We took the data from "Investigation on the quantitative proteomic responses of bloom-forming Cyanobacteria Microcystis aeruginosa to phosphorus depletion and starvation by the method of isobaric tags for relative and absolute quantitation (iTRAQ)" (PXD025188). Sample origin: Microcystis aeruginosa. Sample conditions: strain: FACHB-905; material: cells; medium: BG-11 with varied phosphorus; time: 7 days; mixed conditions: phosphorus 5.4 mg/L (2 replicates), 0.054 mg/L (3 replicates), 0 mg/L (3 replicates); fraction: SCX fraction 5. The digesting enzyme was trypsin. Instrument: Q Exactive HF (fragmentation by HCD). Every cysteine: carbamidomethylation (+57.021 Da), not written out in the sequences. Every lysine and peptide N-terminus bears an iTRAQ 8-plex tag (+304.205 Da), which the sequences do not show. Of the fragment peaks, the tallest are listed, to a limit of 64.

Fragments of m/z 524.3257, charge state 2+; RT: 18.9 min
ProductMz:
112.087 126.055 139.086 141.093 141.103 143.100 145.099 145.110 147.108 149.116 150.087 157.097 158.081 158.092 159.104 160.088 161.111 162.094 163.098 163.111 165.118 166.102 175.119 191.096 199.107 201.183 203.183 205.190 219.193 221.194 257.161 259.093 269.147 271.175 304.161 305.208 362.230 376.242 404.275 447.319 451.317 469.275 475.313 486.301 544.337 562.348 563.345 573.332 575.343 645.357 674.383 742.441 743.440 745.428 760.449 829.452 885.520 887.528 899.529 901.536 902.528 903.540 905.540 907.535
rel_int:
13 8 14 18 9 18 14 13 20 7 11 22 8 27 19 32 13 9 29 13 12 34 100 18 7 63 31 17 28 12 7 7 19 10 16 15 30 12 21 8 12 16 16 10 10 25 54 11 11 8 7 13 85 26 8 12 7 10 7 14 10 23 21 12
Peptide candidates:
1) GISPTLR | 65%
2) GLSPTIR | 35%
The sequence fits with Ile and with Leu.
Fragment ions (first sequence): 175.12 = y1, 362.23 = b1, 158.09 = y1-NH3, 562.35 = b3, 475.31 = b2, 469.28 = y4-NH3, 112.09 = imm. R-NH3, 742.44 = b5-H2O, 573.33 = y5, 544.34 = b3-H2O, 271.18 = y2-NH3, 486.30 = y4, 760.45 = b5, 447.32 = a2